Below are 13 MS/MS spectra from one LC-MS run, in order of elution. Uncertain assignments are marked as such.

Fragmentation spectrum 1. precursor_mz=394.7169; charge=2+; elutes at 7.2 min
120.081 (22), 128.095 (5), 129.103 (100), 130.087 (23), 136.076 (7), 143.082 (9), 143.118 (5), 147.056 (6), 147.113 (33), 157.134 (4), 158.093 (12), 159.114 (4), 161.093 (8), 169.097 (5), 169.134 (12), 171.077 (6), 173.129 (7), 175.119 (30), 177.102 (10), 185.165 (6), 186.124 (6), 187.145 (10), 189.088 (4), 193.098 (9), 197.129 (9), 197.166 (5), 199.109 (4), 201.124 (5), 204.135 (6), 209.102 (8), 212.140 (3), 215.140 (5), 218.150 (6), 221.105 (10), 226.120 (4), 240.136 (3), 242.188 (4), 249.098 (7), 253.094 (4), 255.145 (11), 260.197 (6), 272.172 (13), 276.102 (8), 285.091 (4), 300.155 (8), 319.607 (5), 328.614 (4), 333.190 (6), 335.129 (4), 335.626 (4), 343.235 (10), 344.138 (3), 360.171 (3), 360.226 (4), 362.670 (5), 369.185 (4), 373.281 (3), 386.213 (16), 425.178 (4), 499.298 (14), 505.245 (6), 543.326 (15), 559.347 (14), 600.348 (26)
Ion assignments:
- y1, 175.119
- y2, 272.172
- y3, 386.213
- y4, 499.298
- y5, 600.348
- b2, 189.088
- y1-17, 158.093
- y2-17, 255.145
- y3-17, 369.185
- b2-18, 171.077
- a2, 161.093
Top candidate: STTLNPR
Match confidence: 0.85
Backbone bonds with an ion: 5 of 6

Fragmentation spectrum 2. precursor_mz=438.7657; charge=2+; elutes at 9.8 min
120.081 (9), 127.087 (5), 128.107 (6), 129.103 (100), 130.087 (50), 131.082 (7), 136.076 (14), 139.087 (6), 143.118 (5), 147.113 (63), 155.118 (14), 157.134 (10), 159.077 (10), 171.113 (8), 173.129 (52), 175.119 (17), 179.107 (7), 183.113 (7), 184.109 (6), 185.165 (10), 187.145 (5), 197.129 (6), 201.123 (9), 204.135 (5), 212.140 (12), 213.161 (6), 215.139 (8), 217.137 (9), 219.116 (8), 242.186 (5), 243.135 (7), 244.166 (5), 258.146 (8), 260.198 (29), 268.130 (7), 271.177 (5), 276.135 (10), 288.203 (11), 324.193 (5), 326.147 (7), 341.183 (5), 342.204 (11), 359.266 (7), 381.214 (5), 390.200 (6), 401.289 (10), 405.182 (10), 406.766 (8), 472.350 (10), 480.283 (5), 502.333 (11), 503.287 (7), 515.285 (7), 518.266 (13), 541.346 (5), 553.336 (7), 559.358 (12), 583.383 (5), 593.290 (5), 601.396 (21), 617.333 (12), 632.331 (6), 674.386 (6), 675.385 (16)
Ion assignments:
- y1, 147.113
- y2, 260.198
- y3, 359.266
- y4, 472.350
- y5, 601.396
- b2, 276.135
- b3, 405.182
- b4, 518.266
- b5, 617.333
- y1-18, 129.103
- y1-17, 130.087
- y2-18, 242.186
- y5-18, 583.383
- b2-64, 212.140
- b3-64, 341.183
- b5-64, 553.336
- p-64^2+, 406.766
- internal EIV-18, 324.193
- internal EIV, 342.204
Top candidate: M(+15.99)KEIVLK
Match confidence: 0.80

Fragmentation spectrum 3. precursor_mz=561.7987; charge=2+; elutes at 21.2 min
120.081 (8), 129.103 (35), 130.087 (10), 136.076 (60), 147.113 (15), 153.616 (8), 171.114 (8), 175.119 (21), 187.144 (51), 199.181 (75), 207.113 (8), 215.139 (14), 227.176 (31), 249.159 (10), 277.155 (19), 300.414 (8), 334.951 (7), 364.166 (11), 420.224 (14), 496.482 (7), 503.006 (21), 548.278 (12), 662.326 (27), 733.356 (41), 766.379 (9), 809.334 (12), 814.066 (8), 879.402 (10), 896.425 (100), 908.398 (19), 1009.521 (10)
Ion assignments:
- y1, 175.119
- y4, 420.224
- y5, 548.278
- y6, 662.326
- y7, 733.356
- y8, 896.425
- y9, 1009.521
- b2, 227.176
- y8-17, 879.402
- a2, 199.181
- internal IY-28, 249.159
- internal IY, 277.155
- imm. Y, 136.076
Top candidate: IIYANQSASR
Match confidence: 0.99
Backbone bonds with an ion: 7 of 9

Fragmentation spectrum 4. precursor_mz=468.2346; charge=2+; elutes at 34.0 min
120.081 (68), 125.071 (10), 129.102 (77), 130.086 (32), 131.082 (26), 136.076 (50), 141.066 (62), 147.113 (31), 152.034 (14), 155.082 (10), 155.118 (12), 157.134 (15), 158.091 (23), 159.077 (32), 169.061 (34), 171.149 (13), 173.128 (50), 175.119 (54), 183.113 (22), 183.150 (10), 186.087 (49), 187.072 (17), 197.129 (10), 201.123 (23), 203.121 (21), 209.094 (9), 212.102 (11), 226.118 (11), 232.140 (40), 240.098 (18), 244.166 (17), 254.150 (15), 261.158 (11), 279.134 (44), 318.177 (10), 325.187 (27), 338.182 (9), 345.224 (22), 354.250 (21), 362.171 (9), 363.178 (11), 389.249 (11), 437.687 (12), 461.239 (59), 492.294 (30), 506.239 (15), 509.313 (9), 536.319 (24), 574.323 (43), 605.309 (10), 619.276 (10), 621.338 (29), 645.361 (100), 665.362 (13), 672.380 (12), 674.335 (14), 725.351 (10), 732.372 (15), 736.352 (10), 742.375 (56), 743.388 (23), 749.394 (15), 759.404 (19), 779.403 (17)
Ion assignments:
- y1, 175.119
- y2, 232.140
- y3, 345.224
- y4, 492.294
- y5, 621.338
- y6, 749.394
- b2, 187.072
- y1-17, 158.091
- y6-17, 732.372
- b2-18, 169.061
- a2, 159.077
- imm. F, 120.081
Top candidate: GEQEFLGR
Match confidence: 0.90
Backbone bonds with an ion: 6 of 7

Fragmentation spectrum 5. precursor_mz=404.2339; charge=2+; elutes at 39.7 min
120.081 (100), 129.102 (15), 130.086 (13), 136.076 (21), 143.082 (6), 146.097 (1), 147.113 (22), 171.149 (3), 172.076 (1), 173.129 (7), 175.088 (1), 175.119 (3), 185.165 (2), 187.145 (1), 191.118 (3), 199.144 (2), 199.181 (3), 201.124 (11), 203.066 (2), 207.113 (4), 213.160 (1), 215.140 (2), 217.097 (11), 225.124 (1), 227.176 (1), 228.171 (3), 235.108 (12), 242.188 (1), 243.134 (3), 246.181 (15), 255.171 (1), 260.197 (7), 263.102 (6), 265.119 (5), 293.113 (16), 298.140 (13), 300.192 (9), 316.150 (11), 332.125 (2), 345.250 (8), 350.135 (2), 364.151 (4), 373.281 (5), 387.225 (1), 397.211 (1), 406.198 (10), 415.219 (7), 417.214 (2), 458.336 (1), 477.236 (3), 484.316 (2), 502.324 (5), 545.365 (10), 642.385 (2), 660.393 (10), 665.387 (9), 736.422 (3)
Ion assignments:
- y1, 147.113
- y2, 246.181
- y3, 345.250
- y4, 458.336
- y5, 545.365
- y6, 660.393
- b2, 263.102
- b3, 350.135
- y1-18, 129.102
- y1-17, 130.086
- y2-18, 228.171
- y6-18, 642.385
- b3-18, 332.125
- a2, 235.108
- internal VV-28, 171.149
- internal SI-28, 173.129
- internal IV-28, 185.165
- internal VV, 199.144
- internal SI, 201.124
- internal DS, 203.066
- internal IV, 213.160
- internal DSI-18, 298.140
- internal SIV, 300.192
- internal DSI, 316.150
- internal DSIV, 415.219
- imm. F, 120.081
Top candidate: FDSIVVK
Match confidence: 0.95
Backbone bonds with an ion: 6 of 6

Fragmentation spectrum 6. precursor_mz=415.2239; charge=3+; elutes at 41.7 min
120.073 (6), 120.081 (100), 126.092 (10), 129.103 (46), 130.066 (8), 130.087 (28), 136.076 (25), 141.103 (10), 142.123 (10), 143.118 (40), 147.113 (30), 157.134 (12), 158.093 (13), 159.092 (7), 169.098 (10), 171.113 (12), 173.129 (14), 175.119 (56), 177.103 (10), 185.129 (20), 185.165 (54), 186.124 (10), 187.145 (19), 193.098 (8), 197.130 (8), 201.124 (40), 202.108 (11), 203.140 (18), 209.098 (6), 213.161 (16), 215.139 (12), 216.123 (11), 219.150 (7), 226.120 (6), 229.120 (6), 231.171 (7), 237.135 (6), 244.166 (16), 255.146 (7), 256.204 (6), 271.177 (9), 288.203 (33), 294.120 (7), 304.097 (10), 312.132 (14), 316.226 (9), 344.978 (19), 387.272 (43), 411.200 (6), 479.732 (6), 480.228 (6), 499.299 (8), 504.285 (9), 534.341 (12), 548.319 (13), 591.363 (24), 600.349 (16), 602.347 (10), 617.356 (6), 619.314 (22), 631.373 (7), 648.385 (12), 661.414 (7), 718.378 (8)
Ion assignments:
- y1, 175.119
- y2, 288.203
- y3, 387.272
- y4, 534.341
- y5, 591.363
- y6, 648.385
- b3, 312.132
- b4, 411.200
- y1-17, 158.093
- y2-17, 271.177
- b3-18, 294.120
- imm. F, 120.081
Top candidate: SSHVNAGGFVLR
Match confidence: 0.99
Backbone bonds with an ion: 8 of 11

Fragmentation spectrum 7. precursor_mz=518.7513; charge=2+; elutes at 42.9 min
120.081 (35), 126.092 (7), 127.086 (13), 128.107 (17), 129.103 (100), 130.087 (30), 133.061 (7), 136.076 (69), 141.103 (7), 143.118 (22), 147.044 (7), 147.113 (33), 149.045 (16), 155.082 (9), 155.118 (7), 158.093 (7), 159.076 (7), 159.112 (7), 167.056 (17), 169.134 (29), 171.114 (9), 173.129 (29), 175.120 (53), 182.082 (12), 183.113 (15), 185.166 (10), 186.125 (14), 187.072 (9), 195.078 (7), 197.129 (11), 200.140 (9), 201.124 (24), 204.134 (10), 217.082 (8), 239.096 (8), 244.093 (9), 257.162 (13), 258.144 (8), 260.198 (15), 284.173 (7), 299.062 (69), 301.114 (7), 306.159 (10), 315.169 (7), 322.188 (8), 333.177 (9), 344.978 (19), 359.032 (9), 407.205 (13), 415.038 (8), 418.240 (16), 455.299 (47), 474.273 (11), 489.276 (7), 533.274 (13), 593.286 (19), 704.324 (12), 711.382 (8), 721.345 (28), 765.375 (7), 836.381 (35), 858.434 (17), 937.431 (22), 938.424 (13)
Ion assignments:
- y1, 175.120
- y2, 306.159
- y3, 407.205
- y4, 593.286
- y5, 721.345
- y6, 836.381
- y7, 937.431
- b2, 201.124
- y1-17, 158.093
- y5-17, 704.324
- b2-18, 183.113
- a2, 173.129
Top candidate: VTDQWTMR
Match confidence: 0.90
Backbone bonds with an ion: 7 of 7

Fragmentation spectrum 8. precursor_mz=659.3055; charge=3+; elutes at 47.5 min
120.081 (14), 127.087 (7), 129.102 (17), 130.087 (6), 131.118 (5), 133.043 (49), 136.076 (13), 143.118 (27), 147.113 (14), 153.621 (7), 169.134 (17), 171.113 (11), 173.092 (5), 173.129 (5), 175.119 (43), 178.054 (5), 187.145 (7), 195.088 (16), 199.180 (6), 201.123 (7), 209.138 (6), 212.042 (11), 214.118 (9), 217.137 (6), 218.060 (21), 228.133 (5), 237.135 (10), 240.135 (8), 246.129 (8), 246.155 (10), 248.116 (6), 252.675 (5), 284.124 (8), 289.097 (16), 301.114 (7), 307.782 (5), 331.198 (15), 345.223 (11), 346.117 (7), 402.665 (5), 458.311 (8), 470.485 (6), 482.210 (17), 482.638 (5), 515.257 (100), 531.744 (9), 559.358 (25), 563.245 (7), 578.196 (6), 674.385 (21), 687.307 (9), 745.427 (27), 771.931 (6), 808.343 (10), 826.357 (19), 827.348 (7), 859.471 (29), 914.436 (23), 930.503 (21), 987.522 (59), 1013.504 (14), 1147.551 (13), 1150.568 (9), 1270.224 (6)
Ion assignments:
- y1, 175.119
- y4, 515.257
- y6, 687.307
- y8, 914.436
- y9, 1013.504
- y10, 1150.568
- b2, 195.088
- b8, 826.357
- b9^2+, 482.210
- b10^2+, 531.744
- b3-18, 248.116
- b8-18, 808.343
- imm. C(cam), 133.043
Top candidate: HGADC(+57.02)VSVHVNLGDPNER
Match confidence: 0.90
Backbone bonds with an ion: 7 of 17
Likely also present: GIC(+57.02)GANADTIVAR [z=2] - b2 171.113, y2 246.155, y3 345.223, y4 458.311, y5 559.358, y6 674.385, y7 745.427, y8 859.471, y9 930.503, y10 987.522, y11 1147.551

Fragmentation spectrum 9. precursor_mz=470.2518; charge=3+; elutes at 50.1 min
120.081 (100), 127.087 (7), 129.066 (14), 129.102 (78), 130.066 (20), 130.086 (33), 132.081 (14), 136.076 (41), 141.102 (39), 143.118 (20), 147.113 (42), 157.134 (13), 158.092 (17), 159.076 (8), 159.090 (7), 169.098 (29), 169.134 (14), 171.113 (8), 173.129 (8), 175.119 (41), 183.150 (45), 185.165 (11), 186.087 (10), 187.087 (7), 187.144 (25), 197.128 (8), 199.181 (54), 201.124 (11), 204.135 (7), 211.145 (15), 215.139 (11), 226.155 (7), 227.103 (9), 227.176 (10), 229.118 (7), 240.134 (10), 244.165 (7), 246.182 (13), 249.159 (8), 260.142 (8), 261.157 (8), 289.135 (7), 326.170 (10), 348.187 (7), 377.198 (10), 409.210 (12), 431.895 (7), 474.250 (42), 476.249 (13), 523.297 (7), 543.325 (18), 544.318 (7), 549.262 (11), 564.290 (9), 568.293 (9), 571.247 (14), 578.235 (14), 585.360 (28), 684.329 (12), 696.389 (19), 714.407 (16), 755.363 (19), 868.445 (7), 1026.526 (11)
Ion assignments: none made
Top candidate: no reliable match

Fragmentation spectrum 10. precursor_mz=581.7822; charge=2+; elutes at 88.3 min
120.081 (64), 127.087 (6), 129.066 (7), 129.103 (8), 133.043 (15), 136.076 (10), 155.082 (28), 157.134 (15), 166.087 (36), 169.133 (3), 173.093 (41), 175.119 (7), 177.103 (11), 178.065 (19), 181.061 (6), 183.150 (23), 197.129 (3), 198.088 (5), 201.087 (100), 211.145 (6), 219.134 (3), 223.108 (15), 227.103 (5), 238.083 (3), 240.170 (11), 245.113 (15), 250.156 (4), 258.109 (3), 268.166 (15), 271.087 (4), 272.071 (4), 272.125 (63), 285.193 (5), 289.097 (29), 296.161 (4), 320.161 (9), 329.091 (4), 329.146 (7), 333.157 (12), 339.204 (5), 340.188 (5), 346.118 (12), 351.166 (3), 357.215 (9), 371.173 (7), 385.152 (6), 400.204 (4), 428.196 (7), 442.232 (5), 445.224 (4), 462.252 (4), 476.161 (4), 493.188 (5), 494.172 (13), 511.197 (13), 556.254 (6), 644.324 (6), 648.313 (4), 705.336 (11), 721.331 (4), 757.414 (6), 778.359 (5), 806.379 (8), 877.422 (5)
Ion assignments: none made
Top candidate: no confident match

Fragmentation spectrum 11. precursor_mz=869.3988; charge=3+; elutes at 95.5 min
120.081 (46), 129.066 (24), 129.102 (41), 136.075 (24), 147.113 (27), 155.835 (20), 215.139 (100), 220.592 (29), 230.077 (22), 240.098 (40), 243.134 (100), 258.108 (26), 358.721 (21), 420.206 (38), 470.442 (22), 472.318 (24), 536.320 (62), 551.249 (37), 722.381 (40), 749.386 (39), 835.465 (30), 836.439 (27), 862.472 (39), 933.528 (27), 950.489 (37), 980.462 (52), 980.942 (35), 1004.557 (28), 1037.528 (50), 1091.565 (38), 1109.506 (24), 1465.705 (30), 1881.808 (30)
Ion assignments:
- y4, 536.320
- y6, 722.381
- y7, 835.465
- y8, 950.489
- y9, 1037.528
- y13, 1465.705
- y17^2+, 980.462
- b2, 243.134
- y19-17^2+, 1109.506
- a2, 215.139
- internal DN, 230.077
- internal EQ-18, 240.098
- internal EQ, 258.108
- imm. F, 120.081
- imm. Y, 136.075
Top candidate: LEEQFSEDYADNKSDIADVVYR
Match confidence: 0.90
Backbone bonds with an ion: 8 of 21

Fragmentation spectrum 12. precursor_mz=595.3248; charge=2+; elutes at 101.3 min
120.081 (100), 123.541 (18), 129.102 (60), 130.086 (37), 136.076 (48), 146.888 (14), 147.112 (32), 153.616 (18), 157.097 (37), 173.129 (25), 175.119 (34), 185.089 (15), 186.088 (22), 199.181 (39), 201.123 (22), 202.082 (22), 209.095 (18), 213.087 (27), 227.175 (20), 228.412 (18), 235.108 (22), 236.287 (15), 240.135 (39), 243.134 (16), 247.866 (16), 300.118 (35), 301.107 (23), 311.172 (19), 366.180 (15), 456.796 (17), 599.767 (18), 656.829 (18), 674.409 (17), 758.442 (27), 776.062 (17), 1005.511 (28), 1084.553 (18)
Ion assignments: none made
Top candidate: no reliable match

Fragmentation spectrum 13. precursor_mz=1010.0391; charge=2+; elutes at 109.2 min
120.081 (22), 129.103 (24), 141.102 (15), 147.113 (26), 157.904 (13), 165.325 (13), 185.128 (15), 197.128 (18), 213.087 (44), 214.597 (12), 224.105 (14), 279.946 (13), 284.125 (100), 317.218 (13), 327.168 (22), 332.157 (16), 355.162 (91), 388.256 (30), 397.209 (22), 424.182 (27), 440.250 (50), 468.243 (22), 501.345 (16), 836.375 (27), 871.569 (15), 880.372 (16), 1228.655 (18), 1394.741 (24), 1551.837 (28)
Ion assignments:
- y1, 147.113
- y3, 317.218
- y4, 388.256
- y5, 501.345
- y9, 871.569
- y16, 1551.837
- b3, 284.125
- b4, 355.162
- b5, 468.243
- y1-18, 129.103
- a2, 141.102
- a4, 327.168
- a5, 440.250
- internal AI, 185.128
- internal PD, 213.087
- internal PDAI, 397.209
Top candidate: APDAISASSYNAGSLLIAAVK
Match confidence: 0.90
Backbone bonds with an ion: 8 of 20

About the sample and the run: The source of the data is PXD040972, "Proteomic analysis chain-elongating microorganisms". A chain-elongating enrichment culture dominated by Clostridium kluyveri was grown in batch bioreactors with ethanol as the only substrate (or with added acetate or butyrate) to test whether the catabolic stoichiometry shifts, for example to direct ethanol-to-hexanoate conversion. Whole-cell shotgun proteomics compared biomass from the inoculum with samples taken at the start of later metabolic phases of the ethanol-only batch, each injected in technical replicate. Experimental condition: organism: Clostridium kluyveri-dominated enrichment culture; material: cell pellet; medium: mineral medium. Proteins were proteolysed with trypsin. Run on Q Exactive, fragmented with HCD.